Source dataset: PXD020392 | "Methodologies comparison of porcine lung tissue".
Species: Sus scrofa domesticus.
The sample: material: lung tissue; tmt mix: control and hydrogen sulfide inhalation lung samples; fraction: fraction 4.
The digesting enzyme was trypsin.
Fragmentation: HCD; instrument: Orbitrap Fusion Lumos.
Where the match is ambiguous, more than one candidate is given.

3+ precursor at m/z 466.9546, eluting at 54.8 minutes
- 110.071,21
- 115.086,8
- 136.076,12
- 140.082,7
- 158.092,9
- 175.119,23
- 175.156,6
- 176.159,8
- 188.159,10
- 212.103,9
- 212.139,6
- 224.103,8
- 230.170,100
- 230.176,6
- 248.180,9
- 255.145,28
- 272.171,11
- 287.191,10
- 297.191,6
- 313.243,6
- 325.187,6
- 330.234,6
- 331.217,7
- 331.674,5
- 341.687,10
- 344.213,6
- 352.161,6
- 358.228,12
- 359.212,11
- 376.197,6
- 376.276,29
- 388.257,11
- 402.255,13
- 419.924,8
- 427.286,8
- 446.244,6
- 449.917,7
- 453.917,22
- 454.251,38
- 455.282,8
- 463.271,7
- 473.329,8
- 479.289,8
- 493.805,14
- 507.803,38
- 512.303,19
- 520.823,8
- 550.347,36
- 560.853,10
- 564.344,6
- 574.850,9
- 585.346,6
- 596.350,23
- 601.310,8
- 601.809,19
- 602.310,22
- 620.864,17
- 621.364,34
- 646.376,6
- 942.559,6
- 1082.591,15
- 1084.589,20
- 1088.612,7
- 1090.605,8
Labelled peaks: 175.119 -> y1 +R, 272.171 -> y2 +P, 596.350 -> y6, 520.823 -> y8^2+ +SK[+229.1629], 359.212 -> b1 +[+229.1629]-E, 446.244 -> b2 +S, 402.255 -> b3^2+ +K[+229.1629], 479.289 -> b5^2+ +PG, 507.803 -> b6^2+ +G, 564.344 -> b7^2+ +L, 158.092 -> y1-NH3, 255.145 -> y2-NH3, 331.217 -> a1, 212.103 -> int. PGG, 325.187 -> int. PGGL, 230.170 -> whole tag
Proposed sequence: [+229.1629]-ESK[+229.1629]PGGLPR
Chance of being right: 99%
Modifications: a TMT 6/10/11-plex tag on the N-terminus and a TMT 6/10/11-plex tag on K3 | Calculated mass: 1397.8396 Da | Mass error: +1.7 ppm | Matched intensity: 35% | Bonds covered: 7 of 8